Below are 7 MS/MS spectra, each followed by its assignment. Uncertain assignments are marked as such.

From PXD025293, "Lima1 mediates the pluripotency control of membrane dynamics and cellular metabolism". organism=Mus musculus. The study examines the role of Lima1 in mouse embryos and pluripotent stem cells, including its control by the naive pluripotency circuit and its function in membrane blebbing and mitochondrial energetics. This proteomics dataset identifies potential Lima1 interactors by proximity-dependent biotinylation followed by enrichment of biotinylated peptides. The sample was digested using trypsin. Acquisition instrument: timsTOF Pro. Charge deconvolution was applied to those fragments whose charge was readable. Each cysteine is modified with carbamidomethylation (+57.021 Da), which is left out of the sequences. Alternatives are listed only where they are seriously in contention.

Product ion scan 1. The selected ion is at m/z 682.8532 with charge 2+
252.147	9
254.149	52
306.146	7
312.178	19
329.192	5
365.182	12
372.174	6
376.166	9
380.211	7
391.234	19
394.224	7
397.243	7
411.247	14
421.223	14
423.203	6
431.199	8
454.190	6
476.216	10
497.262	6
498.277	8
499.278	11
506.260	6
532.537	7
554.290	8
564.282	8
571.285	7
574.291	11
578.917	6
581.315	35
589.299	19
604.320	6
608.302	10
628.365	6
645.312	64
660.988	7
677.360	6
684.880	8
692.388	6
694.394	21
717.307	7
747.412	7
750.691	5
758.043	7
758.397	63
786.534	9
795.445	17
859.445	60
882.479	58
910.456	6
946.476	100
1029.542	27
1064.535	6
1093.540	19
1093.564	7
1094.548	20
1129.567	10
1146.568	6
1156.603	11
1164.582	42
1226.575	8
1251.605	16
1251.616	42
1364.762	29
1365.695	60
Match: ISAFSTIM(+15.99)SVHR
Conf.: very strong
Neutral mass: 1363.692 Da | Residues the ladder does not order: H11-R12
Explained peaks:
252.147	9 = ?
254.149	52 = b(3)-H2O
306.146	7 = int. SAF
312.178	19 = y(2)
329.192	5 = ?
365.182	12 = ?
372.174	6 = ?
376.166	9 = ?
380.211	7 = ?
391.234	19 = ?
394.224	7 = y(3)-NH3
397.243	7 = ?
411.247	14 = y(3)
421.223	14 = y(7)-H2O²⁺
423.203	6 = ?
431.199	8 = ?
454.190	6 = ?
476.216	10 = ?
497.262	6 = ?
498.277	8 = y(4)
499.278	11 = ?
506.260	6 = b(5)
532.537	7 = ?
554.290	8 = ?
564.282	8 = ?
571.285	7 = ?
574.291	11 = ?
578.917	6 = ?
581.315	35 = y(5)-CH4SO
589.299	19 = b(6)-H2O
604.320	6 = ?
608.302	10 = ?
628.365	6 = ?
645.312	64 = y(5)
660.988	7 = ?
677.360	6 = ?
684.880	8 = ?
692.388	6 = ?
694.394	21 = y(6)-CH4SO
717.307	7 = ?
747.412	7 = ?
750.691	5 = ?
758.043	7 = ?
758.397	63 = y(6)
786.534	9 = ?
795.445	17 = y(7)-CH4SO
859.445	60 = y(7)
882.479	58 = y(8)-CH4SO
910.456	6 = ?
946.476	100 = y(8)
1029.542	27 = y(9)-CH4SO
1064.535	6 = ?
1093.540	19 = y(9)
1093.564	7 = ?
1094.548	20 = y(9) M+1
1129.567	10 = ?
1146.568	6 = y(10)-H2O
1156.603	11 = ?
1164.582	42 = y(10)
1226.575	8 = ?
1251.605	16 = ?
1251.616	42 = y(11)
1364.762	29 = ?
1365.695	60 = ?

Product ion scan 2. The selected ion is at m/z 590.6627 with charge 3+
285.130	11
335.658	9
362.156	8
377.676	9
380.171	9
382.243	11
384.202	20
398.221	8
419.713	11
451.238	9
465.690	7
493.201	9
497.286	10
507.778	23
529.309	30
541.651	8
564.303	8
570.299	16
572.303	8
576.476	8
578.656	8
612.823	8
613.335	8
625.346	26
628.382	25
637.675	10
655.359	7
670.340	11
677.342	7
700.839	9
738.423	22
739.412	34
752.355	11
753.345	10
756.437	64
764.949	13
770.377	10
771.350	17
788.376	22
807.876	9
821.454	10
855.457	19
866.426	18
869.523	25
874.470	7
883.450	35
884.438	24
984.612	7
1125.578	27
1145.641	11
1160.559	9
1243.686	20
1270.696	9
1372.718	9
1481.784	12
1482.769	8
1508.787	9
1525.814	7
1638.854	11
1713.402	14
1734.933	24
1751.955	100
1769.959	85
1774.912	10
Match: QNHIHGTLLQVFHLL
Conf.: very strong
Neutral mass: 1768.966 Da | Residues the ladder does not order: N2-H3, I4-T7
Explained peaks:
285.130	11 = ?
335.658	9 = b(6)-NH3²⁺
362.156	8 = b(3)-H2O
377.676	9 = ?
380.171	9 = b(3)
382.243	11 = y(3)
384.202	20 = int. VFH
398.221	8 = ?
419.713	11 = ?
451.238	9 = b(8)²⁺
465.690	7 = ?
493.201	9 = ?
497.286	10 = int. VFHL
507.778	23 = b(9)²⁺
529.309	30 = y(4)
541.651	8 = ?
564.303	8 = ?
570.299	16 = ?
572.303	8 = ?
576.476	8 = ?
578.656	8 = ?
612.823	8 = b(11)-NH3²⁺
613.335	8 = ?
625.346	26 = ?
628.382	25 = y(5)
637.675	10 = ?
655.359	7 = ?
670.340	11 = ?
677.342	7 = ?
700.839	9 = ?
738.423	22 = ?
739.412	34 = y(6)-NH3
752.355	11 = ?
753.345	10 = ?
756.437	64 = y(6)
764.949	13 = ?
770.377	10 = b(7)-H2O
771.350	17 = b(7)-NH3
788.376	22 = b(7)
807.876	9 = ?
821.454	10 = y(14)²⁺
855.457	19 = ?
866.426	18 = ?
869.523	25 = y(7)
874.470	7 = ?
883.450	35 = b(8)-H2O
884.438	24 = b(8)-NH3
984.612	7 = ?
1125.578	27 = b(10)-NH3
1145.641	11 = ?
1160.559	9 = ?
1243.686	20 = ?
1270.696	9 = ?
1372.718	9 = ?
1481.784	12 = ?
1482.769	8 = ?
1508.787	9 = b(13)-NH3
1525.814	7 = b(13)
1638.854	11 = b(14)
1713.402	14 = ?
1734.933	24 = ?
1751.955	100 = ?
1769.959	85 = ?
1774.912	10 = ?

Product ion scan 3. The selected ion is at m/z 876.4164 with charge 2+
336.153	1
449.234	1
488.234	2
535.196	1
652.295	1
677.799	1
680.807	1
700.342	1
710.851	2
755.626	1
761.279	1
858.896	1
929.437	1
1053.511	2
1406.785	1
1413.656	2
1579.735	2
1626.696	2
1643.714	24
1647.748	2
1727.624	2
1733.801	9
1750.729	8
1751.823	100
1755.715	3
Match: ATYINHNFSQQCLR
Conf.: moderate
Neutral mass: 1750.818 Da
Explained peaks:
336.153	1 = b(3)
449.234	1 = b(4)
488.234	2 = ?
535.196	1 = ?
652.295	1 = y(10)²⁺
677.799	1 = ?
680.807	1 = ?
700.342	1 = b(6)
710.851	2 = ?
755.626	1 = ?
761.279	1 = ?
858.896	1 = ?
929.437	1 = ?
1053.511	2 = ?
1406.785	1 = ?
1413.656	2 = ?
1579.735	2 = y(12)
1626.696	2 = ?
1643.714	24 = ?
1647.748	2 = ?
1727.624	2 = ?
1733.801	9 = ?
1750.729	8 = ?
1751.823	100 = p
1755.715	3 = ?

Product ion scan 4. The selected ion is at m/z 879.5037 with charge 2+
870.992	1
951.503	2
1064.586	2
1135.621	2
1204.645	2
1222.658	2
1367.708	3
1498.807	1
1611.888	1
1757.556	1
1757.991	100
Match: RPPNPIEFLASYLLK
Conf.: strong
Neutral mass: 1756.993 Da | Residues the ladder does not order: R1-F8, Y12-L13
Explained peaks:
870.992	1 = p-NH3²⁺
951.503	2 = b(8)
1064.586	2 = b(9)
1135.621	2 = b(10)
1204.645	2 = b(11)-H2O
1222.658	2 = b(11)
1367.708	3 = b(12)-H2O
1498.807	1 = b(13)
1611.888	1 = b(14)
1757.556	1 = ?
1757.991	100 = p

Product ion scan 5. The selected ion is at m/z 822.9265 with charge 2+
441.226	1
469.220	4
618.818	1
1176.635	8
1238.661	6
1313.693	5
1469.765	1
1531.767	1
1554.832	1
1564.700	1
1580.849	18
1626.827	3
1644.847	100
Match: IAM(+15.99)HPQVNIYSVTR
Conf.: weak
Neutral mass: 1643.838 Da
Explained peaks:
441.226	1 = a(4)
469.220	4 = b(4)
618.818	1 = ?
1176.635	8 = y(10)
1238.661	6 = ?
1313.693	5 = y(11)
1469.765	1 = ?
1531.767	1 = y(13)
1554.832	1 = ?
1564.700	1 = ?
1580.849	18 = ?
1626.827	3 = ?
1644.847	100 = p

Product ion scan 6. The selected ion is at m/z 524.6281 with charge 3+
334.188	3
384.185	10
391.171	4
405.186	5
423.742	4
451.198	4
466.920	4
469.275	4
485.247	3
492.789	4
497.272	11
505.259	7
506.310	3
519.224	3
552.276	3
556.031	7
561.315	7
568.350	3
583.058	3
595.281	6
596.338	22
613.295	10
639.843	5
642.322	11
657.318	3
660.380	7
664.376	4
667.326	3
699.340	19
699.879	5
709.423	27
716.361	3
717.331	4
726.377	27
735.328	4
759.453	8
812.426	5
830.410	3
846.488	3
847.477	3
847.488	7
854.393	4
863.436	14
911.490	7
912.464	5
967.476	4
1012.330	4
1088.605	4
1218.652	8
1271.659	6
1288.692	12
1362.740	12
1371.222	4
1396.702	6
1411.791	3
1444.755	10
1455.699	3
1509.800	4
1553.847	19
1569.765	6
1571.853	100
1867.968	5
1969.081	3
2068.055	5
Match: QVSS(-18.01)LVLHIEEAHK
Conf.: weak
Other possibilities: QVS(-18.01)SLVLHIEEAHK [very weak]
Neutral mass: 1570.862 Da
Explained peaks for the leading candidate:
334.188	3 = ?
384.185	10 = b(4)
391.171	4 = ?
405.186	5 = ?
423.742	4 = b(8)²⁺
451.198	4 = ?
466.920	4 = ?
469.275	4 = a(5)
485.247	3 = ?
492.789	4 = ?
497.272	11 = b(5)
505.259	7 = ?
506.310	3 = ?
519.224	3 = ?
552.276	3 = ?
556.031	7 = ?
561.315	7 = ?
568.350	3 = ?
583.058	3 = ?
595.281	6 = y(5)-H2O
596.338	22 = b(6)
613.295	10 = y(5)
639.843	5 = ?
642.322	11 = ?
657.318	3 = ?
660.380	7 = ?
664.376	4 = ?
667.326	3 = ?
699.340	19 = ?
699.879	5 = ?
709.423	27 = b(7)
716.361	3 = ?
717.331	4 = ?
726.377	27 = y(6)
735.328	4 = ?
759.453	8 = ?
812.426	5 = ?
830.410	3 = ?
846.488	3 = b(8)
847.477	3 = ?
847.488	7 = ?
854.393	4 = ?
863.436	14 = y(7)
911.490	7 = ?
912.464	5 = ?
967.476	4 = ?
1012.330	4 = ?
1088.605	4 = b(10)
1218.652	8 = ?
1271.659	6 = b(12)-NH3
1288.692	12 = b(12)
1362.740	12 = ?
1371.222	4 = ?
1396.702	6 = ?
1411.791	3 = ?
1444.755	10 = ?
1455.699	3 = ?
1509.800	4 = ?
1553.847	19 = ?
1569.765	6 = ?
1571.853	100 = p
1867.968	5 = ?
1969.081	3 = ?
2068.055	5 = ?

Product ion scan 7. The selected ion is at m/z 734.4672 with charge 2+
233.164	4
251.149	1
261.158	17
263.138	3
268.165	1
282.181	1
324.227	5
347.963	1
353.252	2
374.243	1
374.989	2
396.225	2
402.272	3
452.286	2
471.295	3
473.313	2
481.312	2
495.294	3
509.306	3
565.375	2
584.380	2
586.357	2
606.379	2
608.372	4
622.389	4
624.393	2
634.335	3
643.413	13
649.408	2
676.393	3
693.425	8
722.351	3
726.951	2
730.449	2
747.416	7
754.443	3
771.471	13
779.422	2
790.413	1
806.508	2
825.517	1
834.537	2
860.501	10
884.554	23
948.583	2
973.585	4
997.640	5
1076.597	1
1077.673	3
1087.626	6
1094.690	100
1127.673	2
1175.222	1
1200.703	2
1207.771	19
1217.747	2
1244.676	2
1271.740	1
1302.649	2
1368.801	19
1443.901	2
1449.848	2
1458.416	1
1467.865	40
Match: IFIPILQGLALAAK
Conf.: very strong
Neutral mass: 1466.920 Da | Residues the ladder does not order: I1-F2, G8-L9, L11-K14
Explained peaks:
233.164	4 = a(2)
251.149	1 = ?
261.158	17 = b(2)
263.138	3 = ?
268.165	1 = ?
282.181	1 = ?
324.227	5 = int. IPI
347.963	1 = ?
353.252	2 = ?
374.243	1 = b(3)
374.989	2 = ?
396.225	2 = ?
402.272	3 = y(4)
452.286	2 = int. PILQ
471.295	3 = b(4)
473.313	2 = y(5)
481.312	2 = ?
495.294	3 = ?
509.306	3 = int. PILQG
565.375	2 = ?
584.380	2 = b(5)
586.357	2 = ?
606.379	2 = ?
608.372	4 = ?
622.389	4 = int. PILQGL
624.393	2 = ?
634.335	3 = ?
643.413	13 = y(7)
649.408	2 = ?
676.393	3 = ?
693.425	8 = ?
722.351	3 = ?
726.951	2 = ?
730.449	2 = ?
747.416	7 = ?
754.443	3 = y(8)-NH3
771.471	13 = y(8)
779.422	2 = ?
790.413	1 = ?
806.508	2 = ?
825.517	1 = b(7)
834.537	2 = ?
860.501	10 = ?
884.554	23 = y(9)
948.583	2 = ?
973.585	4 = ?
997.640	5 = y(10)
1076.597	1 = ?
1077.673	3 = y(11)-NH3
1087.626	6 = ?
1094.690	100 = y(11)
1127.673	2 = ?
1175.222	1 = ?
1200.703	2 = ?
1207.771	19 = y(12)
1217.747	2 = ?
1244.676	2 = ?
1271.740	1 = ?
1302.649	2 = ?
1368.801	19 = ?
1443.901	2 = ?
1449.848	2 = ?
1458.416	1 = ?
1467.865	40 = ?